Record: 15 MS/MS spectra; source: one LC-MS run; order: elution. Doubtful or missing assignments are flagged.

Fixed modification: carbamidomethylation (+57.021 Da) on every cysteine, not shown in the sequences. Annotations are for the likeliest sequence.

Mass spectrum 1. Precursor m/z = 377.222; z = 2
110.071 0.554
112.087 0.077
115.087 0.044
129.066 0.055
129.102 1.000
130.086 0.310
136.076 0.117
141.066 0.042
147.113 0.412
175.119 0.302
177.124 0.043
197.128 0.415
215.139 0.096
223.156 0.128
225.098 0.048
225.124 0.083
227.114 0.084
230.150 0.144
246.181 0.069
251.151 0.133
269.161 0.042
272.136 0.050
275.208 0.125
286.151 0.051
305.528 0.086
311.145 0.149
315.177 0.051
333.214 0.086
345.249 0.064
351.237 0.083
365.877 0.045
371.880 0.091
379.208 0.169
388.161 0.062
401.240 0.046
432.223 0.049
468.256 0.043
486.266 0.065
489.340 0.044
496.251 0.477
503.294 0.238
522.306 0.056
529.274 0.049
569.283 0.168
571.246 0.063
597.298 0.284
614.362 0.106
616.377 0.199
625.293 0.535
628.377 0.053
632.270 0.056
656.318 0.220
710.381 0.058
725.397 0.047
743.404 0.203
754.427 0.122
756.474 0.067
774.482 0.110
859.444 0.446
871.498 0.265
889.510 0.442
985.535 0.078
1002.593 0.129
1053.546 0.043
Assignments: {"175.119": "y1 +R", "503.294": "y5", "616.377": "y6 +L", "251.151": "b2 +HL", "379.208": "b4 +AG", "486.266": "y5-NH3", "223.156": "a2", "110.071": "imm H", "112.087": "imm R-NH3"}
Likeliest peptide: HLAGSIR (0.55)

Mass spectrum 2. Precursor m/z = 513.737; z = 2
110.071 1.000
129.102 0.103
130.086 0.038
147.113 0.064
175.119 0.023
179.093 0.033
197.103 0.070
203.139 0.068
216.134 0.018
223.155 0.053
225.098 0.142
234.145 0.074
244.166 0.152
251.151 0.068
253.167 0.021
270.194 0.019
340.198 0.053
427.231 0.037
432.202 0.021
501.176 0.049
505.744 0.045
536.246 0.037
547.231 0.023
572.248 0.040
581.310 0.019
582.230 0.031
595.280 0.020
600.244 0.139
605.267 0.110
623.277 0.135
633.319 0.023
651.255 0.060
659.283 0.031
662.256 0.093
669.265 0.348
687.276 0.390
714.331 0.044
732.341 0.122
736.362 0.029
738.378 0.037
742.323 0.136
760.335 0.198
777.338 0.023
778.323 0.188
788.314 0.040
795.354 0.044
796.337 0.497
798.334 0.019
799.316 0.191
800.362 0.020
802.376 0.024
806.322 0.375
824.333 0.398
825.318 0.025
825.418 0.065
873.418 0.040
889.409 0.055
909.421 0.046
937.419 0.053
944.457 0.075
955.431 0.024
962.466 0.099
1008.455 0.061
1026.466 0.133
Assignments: {"203.139": "y2 +LA", "340.198": "y3 +H", "427.231": "y4 +S", "802.376": "y7 +M[Oxidation]EV", "889.409": "y8 +S", "225.098": "b2 +HS", "501.176": "b4 +M[Oxidation]E", "600.244": "b5 +V", "687.276": "b6 +S", "824.333": "b7 +H", "937.419": "b8 +L", "738.378": "y7-CH4SO", "536.246": "b5-CH4SO", "582.230": "b5-H2O", "623.277": "b6-CH4SO", "669.265": "b6-H2O", "760.335": "b7-CH4SO", "806.322": "b7-H2O", "873.418": "b8-CH4SO", "197.103": "a2", "572.248": "a5", "659.283": "a6", "796.337": "a7", "909.421": "a8", "1026.466": "prec", "223.155": "int(HL-CO)", "251.151": "int(HL)", "110.071": "imm H"}
Likeliest peptide: HSM[Oxidation]EVSHLA (0.99)
PTMs: oxidation on M3
Stretches of unproven order: M3-E4

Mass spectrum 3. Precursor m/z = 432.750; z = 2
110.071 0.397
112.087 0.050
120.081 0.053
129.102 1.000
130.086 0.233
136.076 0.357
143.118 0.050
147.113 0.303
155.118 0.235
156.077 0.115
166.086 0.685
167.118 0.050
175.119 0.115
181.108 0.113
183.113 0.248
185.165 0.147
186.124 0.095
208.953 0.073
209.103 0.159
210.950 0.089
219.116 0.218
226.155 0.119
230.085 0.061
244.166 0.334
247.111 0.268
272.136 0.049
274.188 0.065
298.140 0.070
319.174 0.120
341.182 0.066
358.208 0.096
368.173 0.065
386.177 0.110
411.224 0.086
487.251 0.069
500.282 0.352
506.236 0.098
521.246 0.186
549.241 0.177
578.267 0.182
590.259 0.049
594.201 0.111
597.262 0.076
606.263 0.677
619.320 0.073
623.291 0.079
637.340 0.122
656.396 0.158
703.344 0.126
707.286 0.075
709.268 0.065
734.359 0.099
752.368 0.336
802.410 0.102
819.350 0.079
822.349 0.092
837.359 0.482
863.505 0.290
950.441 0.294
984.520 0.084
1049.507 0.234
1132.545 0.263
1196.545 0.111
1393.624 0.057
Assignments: {"147.113": "y1 +K", "656.396": "y6", "209.103": "b2 +HA", "506.236": "b5 +PAE", "619.320": "b6 +I", "129.102": "y1-H2O", "130.086": "y1-NH3", "181.108": "a2", "110.071": "imm H"}
Likeliest peptide: HAPAEIVK (0.60)

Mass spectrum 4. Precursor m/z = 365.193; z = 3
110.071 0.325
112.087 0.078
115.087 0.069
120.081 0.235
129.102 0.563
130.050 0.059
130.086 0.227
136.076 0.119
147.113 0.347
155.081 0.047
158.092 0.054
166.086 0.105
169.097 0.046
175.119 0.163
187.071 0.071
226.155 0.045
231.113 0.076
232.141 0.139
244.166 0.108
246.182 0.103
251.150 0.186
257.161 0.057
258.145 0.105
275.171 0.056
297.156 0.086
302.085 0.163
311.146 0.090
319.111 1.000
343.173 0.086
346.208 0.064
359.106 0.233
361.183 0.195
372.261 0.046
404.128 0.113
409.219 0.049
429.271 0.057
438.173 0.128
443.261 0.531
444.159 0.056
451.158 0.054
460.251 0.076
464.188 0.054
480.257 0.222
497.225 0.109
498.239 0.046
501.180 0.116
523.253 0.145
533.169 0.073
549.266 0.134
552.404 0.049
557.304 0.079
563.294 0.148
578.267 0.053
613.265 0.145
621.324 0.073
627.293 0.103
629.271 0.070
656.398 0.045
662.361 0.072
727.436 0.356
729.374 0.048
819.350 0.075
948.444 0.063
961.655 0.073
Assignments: {"147.113": "y1 +K", "246.182": "y2 +V", "656.398": "y6", "727.436": "y7 +A", "438.173": "b5", "129.102": "y1-H2O", "130.086": "y1-NH3", "110.071": "imm H"}
Likeliest peptide: GGDHAPAEIVK (0.75)

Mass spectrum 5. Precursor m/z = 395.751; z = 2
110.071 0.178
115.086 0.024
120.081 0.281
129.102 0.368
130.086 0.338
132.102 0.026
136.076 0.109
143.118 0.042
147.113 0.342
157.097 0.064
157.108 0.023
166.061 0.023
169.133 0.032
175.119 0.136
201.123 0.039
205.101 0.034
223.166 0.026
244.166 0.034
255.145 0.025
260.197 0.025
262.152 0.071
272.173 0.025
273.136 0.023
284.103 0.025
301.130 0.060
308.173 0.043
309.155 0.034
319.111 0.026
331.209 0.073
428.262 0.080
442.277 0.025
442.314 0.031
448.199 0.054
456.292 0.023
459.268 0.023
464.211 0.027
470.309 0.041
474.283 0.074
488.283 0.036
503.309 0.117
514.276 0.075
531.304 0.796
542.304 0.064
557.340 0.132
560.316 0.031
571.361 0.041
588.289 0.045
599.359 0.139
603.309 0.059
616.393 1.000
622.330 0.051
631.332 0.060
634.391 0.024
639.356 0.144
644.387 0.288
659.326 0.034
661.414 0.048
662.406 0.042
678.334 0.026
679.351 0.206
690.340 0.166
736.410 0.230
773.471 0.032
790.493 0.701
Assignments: {"147.113": "y1 +K", "260.197": "y2 +I", "244.166": "y5²⁺ +LGG", "634.391": "y6 +F", "474.283": "b4", "531.304": "b5 +G", "644.387": "b6 +I", "129.102": "y1-H2O", "130.086": "y1-NH3", "514.276": "b5-NH3", "503.309": "a5", "616.393": "a6", "790.493": "prec", "120.081": "imm F"}
Likeliest peptide: RFLGGIK (0.98)
PTMs: none
Stretches of unproven order: L3-G4

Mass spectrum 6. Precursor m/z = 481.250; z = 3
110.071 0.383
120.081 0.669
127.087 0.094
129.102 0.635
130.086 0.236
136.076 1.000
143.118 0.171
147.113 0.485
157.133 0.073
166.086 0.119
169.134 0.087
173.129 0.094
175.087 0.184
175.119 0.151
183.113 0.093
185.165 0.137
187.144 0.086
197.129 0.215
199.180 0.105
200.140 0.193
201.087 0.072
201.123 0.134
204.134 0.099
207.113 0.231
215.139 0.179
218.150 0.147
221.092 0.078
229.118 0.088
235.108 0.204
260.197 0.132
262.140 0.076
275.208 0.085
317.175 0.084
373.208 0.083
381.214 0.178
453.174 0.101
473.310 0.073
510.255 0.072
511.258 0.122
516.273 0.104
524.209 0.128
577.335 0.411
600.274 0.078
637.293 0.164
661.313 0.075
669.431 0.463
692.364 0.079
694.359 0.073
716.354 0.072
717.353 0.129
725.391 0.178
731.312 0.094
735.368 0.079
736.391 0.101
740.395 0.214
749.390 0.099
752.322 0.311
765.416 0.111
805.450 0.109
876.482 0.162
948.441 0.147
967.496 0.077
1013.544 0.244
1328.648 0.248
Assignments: {"147.113": "y1 +K", "218.150": "y2 +A", "381.214": "y3 +Y", "577.335": "y5 +PV", "692.364": "y6 +D", "805.450": "y7 +L", "876.482": "y8 +A", "1013.544": "y9 +H", "1328.648": "y12 +DAE", "229.118": "b2 +ID", "637.293": "b6", "129.102": "y1-H2O", "130.086": "y1-NH3", "200.140": "y2-H2O", "201.123": "a2", "453.174": "int(DAEH)", "110.071": "imm H", "136.076": "imm Y"}
Likeliest peptide: IDAEHALDPVYAK (0.99)
PTMs: none
Stretches of unproven order: A3-E4, P9-V10

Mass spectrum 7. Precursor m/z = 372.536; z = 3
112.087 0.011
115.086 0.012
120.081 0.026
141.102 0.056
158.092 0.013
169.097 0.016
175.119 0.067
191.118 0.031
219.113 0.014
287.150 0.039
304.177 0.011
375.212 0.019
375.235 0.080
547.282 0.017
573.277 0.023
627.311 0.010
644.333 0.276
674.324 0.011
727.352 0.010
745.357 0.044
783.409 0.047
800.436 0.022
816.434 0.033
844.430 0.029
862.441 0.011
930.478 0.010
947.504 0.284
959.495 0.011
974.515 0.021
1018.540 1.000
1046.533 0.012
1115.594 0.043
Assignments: {"175.119": "y1 +R", "375.235": "y3 +TV", "547.282": "y5 +GD", "644.333": "y6 +P", "800.436": "y7 +R", "947.504": "y8 +F", "1018.540": "y9 +A", "169.097": "b2 +PA", "158.092": "y1-NH3", "627.311": "y6-NH3", "783.409": "y7-NH3", "930.478": "y8-NH3", "141.102": "a2", "1115.594": "prec", "191.118": "int(AF-CO)", "219.113": "int(AF)", "304.177": "int(FR)", "375.212": "int(AFR)", "112.087": "imm R-NH3", "120.081": "imm F"}
Likeliest peptide: PAFRPGDTVR (0.99)
PTMs: none
Stretches of unproven order: G6-D7, T8-V9

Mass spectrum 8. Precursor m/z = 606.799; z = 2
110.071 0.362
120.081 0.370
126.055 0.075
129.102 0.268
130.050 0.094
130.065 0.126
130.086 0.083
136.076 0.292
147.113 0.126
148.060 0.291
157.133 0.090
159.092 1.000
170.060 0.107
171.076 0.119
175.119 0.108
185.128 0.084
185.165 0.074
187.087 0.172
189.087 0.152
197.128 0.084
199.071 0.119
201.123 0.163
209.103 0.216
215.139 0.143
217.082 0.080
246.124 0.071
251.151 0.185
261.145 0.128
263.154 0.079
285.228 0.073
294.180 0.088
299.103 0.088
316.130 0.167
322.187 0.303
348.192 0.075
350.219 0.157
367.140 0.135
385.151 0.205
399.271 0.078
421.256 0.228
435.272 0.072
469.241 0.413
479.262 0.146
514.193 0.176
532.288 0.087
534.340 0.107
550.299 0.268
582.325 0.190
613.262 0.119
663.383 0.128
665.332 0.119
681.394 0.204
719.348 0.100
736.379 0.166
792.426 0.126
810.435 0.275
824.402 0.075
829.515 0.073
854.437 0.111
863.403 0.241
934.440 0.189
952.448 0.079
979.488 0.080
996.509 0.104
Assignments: {"148.060": "y1 +E", "261.145": "y2 +I", "469.241": "y4 +HA", "582.325": "y5 +I", "681.394": "y6 +V", "810.435": "y7 +E", "996.509": "y8 +W", "217.082": "b2 +ES", "952.448": "b8", "130.050": "y1-H2O", "663.383": "y6-H2O", "792.426": "y7-H2O", "199.071": "b2-H2O", "385.151": "b3-H2O", "514.193": "b4-H2O", "613.262": "b5-H2O", "863.403": "b7-H2O", "934.440": "b8-H2O", "189.087": "a2", "157.133": "int(AI-CO)", "185.128": "int(AI)", "209.103": "int(HA)", "251.151": "int(IH)", "316.130": "int(WE)", "322.187": "int(IHA)", "350.219": "int(VIH)", "421.256": "int(VIHA)", "435.272": "int(IHAI)", "479.262": "int(EVIH)", "110.071": "imm H", "159.092": "imm W"}
Likeliest peptide: ESWEVIHAIE (0.99)
PTMs: none
Stretches of unproven order: E1-S2, H7-A8

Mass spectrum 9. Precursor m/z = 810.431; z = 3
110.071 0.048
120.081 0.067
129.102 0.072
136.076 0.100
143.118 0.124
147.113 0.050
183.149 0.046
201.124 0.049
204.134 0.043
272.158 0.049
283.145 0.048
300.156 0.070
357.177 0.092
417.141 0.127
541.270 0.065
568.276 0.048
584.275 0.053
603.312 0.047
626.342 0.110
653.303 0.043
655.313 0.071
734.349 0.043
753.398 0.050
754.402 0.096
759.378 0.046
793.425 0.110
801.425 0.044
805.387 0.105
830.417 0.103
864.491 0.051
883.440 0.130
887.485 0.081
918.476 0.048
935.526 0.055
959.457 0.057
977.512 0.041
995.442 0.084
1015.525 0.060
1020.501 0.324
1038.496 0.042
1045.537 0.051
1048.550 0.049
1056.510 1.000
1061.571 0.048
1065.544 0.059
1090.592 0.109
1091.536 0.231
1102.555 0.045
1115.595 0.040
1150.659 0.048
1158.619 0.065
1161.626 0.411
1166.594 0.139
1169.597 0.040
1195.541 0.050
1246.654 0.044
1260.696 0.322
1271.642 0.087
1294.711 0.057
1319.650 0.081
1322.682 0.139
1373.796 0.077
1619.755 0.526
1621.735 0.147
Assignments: {"147.113": "y1 +K", "541.270": "y5", "759.378": "y7 +FA", "830.417": "y8 +A", "959.457": "y9 +E", "1056.510": "y10 +P", "1169.597": "y11 +I", "1090.592": "b11", "1161.626": "b12 +A", "1260.696": "b13 +V", "129.102": "y1-H2O", "1038.496": "y10-H2O", "1322.682": "y13-NH3", "300.156": "int(VEA)", "653.303": "int(PEAFAH)", "110.071": "imm H", "120.081": "imm F"}
Likeliest peptide: LAGVLVGHDVEAVIPEAFAHGAEK (0.90)
PTMs: none
Stretches of unproven order: L1-E11, F18-A19, H20-E23

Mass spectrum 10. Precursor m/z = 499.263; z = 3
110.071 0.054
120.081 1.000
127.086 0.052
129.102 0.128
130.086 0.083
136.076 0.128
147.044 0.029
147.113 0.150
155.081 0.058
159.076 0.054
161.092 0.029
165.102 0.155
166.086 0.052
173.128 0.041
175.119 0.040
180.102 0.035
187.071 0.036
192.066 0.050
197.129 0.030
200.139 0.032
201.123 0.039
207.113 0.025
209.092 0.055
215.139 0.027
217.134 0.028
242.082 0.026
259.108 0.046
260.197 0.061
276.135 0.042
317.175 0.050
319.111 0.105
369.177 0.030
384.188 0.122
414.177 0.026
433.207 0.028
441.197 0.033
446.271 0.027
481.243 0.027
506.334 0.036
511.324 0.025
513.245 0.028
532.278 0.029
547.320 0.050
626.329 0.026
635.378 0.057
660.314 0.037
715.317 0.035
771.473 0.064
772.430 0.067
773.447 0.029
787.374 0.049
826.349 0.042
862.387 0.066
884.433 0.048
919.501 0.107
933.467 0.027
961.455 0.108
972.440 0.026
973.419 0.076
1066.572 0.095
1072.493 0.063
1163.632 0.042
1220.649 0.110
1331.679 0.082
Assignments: {"147.113": "y1 +K", "260.197": "y2 +I", "506.334": "y4 +FV", "635.378": "y5 +E", "772.430": "y6 +H", "919.501": "y7 +F", "1066.572": "y8 +F", "1163.632": "y9 +P", "1220.649": "y10 +G", "276.135": "b2 +FQ", "129.102": "y1-H2O", "130.086": "y1-NH3", "259.108": "b2-NH3", "972.440": "b8-H2O", "973.419": "b8-NH3", "127.086": "int(GP-CO)", "155.081": "int(GP)", "414.177": "int(FHE)", "513.245": "int(HEFV)", "110.071": "imm H", "120.081": "imm F"}
Likeliest peptide: FQGPFFHEFVIK (0.99)
PTMs: none
Stretches of unproven order: F1-Q2, F9-V10

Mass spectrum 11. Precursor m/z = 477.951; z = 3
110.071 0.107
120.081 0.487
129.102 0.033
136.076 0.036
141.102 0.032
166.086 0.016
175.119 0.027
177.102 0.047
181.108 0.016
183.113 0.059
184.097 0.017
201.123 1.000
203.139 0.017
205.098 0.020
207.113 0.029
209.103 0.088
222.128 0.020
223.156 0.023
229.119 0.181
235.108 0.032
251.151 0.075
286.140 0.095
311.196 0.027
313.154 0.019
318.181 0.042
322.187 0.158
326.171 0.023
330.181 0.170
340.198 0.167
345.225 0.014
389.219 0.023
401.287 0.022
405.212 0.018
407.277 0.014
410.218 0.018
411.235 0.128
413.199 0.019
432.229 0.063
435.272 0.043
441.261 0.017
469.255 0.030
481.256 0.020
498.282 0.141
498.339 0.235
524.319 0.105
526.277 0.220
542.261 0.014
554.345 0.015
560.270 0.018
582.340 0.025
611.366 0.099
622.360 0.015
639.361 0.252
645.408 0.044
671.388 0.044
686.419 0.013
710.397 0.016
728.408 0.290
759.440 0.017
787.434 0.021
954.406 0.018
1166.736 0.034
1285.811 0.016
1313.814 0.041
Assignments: {"175.119": "y1 +R", "401.287": "y3 +LL", "498.339": "y4 +P", "645.408": "y5 +F", "787.434": "b7", "622.360": "b6-H2O", "759.440": "a7", "120.081": "imm F"}
Likeliest peptide: KVPVESFFPLLR (0.55)

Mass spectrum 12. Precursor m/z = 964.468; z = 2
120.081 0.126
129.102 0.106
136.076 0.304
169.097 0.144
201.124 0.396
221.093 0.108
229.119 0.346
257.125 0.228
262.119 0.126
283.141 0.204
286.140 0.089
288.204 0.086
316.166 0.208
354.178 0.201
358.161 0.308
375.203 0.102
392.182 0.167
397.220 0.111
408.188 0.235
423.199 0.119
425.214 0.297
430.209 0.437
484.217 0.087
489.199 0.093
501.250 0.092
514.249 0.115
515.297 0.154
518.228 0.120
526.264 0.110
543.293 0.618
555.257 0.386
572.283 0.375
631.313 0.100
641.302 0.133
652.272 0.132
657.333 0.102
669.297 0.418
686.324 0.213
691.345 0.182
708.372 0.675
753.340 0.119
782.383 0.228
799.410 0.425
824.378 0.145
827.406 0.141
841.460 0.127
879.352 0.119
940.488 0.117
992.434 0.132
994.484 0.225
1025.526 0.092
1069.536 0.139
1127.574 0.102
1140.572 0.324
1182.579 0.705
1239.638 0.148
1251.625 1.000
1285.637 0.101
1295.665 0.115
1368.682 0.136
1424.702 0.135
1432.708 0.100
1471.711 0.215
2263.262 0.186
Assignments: {"1025.526": "y8", "1251.625": "y10 +PE", "1471.711": "y12 +GY", "229.119": "b2 +DI", "358.161": "b3 +E", "514.249": "b5 +VG", "129.102": "y1-H2O", "201.124": "a2", "286.140": "int(EVG)", "489.199": "int(PEFD)", "120.081": "imm F", "136.076": "imm Y"}
Likeliest peptide: DIEVGYPEFDDQFIIK (0.75)

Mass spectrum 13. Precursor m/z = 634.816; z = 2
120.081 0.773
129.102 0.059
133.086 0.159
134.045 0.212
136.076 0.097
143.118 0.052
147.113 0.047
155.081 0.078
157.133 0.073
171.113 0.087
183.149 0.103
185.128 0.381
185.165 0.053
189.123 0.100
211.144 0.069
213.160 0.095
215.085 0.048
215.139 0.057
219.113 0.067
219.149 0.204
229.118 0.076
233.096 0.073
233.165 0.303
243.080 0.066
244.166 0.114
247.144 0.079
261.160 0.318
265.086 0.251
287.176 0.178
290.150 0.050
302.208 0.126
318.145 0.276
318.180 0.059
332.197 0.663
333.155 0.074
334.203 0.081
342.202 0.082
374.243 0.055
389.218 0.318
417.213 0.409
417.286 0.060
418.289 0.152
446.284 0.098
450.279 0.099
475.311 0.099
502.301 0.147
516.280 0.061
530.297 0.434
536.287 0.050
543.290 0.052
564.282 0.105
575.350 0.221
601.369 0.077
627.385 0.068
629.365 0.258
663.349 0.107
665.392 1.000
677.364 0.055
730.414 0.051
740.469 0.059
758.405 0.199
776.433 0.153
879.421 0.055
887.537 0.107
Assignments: {"134.045": "y1 +D", "265.086": "y2 +M", "247.144": "b2 +VF", "564.282": "b5 +PGY", "663.349": "b6 +V", "776.433": "b7 +L", "219.149": "a2", "536.287": "a5", "120.081": "imm F", "136.076": "imm Y"}
Likeliest peptide: VFPGYVLVEMD (0.85)
PTMs: none
Stretches of unproven order: V1-F2, P3-Y5, V8-E9

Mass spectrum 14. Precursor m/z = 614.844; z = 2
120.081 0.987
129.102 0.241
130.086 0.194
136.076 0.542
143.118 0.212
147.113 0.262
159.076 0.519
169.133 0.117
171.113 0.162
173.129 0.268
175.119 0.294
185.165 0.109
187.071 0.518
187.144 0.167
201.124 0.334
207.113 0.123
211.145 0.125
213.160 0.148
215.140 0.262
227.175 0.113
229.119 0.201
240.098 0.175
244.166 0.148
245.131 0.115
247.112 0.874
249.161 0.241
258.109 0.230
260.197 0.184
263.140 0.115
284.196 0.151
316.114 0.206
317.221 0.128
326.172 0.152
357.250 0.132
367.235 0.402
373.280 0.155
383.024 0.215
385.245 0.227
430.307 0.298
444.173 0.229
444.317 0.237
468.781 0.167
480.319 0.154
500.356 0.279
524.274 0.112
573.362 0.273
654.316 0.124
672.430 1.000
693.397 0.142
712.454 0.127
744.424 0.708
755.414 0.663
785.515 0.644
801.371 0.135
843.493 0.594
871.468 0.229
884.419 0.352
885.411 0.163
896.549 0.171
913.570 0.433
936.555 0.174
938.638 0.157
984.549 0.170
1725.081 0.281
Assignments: {"147.113": "y1 +K", "260.197": "y2 +L", "373.280": "y3 +L", "444.317": "y4 +A", "573.362": "y5 +E", "672.430": "y6 +V", "785.515": "y7 +I", "913.570": "y8 +Q", "187.071": "b2 +DA", "316.114": "b3 +E", "444.173": "b4 +Q", "129.102": "y1-H2O", "130.086": "y1-NH3", "896.549": "y8-NH3", "159.076": "a2"}
Likeliest peptide: DAEQIVEALLK (0.99)
PTMs: none
Stretches of unproven order: D1-A2

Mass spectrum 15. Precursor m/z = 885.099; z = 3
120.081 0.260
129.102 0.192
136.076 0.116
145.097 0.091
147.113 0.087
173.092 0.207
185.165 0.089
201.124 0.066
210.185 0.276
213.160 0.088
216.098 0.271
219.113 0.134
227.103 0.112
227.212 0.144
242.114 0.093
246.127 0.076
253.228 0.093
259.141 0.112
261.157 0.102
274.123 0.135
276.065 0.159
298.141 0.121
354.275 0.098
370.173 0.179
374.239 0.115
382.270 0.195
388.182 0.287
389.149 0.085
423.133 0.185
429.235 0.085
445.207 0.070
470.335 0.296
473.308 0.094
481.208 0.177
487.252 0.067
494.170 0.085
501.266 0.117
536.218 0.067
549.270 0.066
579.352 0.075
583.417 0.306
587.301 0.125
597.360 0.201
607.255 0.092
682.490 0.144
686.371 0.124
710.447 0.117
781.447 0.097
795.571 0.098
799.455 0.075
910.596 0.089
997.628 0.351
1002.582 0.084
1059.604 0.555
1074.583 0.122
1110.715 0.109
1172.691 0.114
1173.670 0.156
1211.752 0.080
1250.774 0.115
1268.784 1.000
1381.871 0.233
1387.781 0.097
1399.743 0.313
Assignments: {"147.113": "y1 +K", "1074.583": "y9", "1399.743": "y12 +PEV", "276.065": "b2 +DC", "129.102": "y1-H2O", "120.081": "imm F"}
Likeliest peptide: DCQFNFETVIPEVSEQLQTQIK (0.60)

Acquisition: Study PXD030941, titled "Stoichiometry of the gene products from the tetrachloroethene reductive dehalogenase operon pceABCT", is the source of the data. Cell-free extracts and soluble and membrane fractions from cultures grown on H2 with tetrachloroethene were analysed by discovery shotgun proteomics. These runs guided peptide selection for a targeted, heavy-peptide quantification. Digestion enzyme: trypsin. The instrument was Orbitrap Exploris 480.